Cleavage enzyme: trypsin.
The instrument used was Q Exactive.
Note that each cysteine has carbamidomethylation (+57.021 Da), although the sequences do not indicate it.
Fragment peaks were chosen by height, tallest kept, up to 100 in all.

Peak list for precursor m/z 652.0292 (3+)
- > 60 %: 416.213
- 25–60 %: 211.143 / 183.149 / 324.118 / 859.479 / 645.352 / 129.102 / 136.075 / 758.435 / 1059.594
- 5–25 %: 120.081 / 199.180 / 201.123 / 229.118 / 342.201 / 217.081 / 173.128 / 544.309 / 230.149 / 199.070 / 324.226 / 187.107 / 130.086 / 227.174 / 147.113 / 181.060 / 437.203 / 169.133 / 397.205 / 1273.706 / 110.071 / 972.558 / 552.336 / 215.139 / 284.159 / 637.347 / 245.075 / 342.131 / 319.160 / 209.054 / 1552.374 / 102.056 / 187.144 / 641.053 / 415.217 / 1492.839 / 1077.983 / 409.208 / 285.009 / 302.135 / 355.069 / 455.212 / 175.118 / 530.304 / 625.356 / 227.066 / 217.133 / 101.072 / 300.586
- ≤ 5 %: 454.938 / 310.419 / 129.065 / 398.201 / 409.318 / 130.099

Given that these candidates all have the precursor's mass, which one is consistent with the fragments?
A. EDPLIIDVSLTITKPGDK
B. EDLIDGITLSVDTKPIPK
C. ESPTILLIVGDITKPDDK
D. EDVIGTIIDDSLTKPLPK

Candidate A. The matched b and y ions number 15 for A, 2 for B, 2 for C and 2 for D.

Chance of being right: 99%
Assignments: 102.056 a1, 129.102 y1-18, 130.086 y1-17, 147.113 y1, 173.128 int(SL-28), 183.149 int(PL-28), 187.107 int(VS), 187.144 int(LT-28), 199.180 int(LI-28), 201.123 int(SL), 211.143 int(PL), 215.139 int(LT), 217.081 a2, 227.066 b2-18, 227.174 int(LI), 229.118 int(ID), 230.149 int(TK), 245.075 b2, 302.135 y3-17, 319.160 y3, 324.118 b3-18, 324.226 int(PLI), 342.131 b3, 342.201 int(IID), 398.201 y4-18, 415.217 int(IDVS), 416.213 y4, 437.203 b4-18, 455.212 b4, 530.304 y10^2+, 544.309 y5, 552.336 int(PLIID), 637.347 y12^2+, 645.352 y6, 758.435 y7, 859.479 y8, 972.558 y9, 1059.594 y10, 1273.706 y12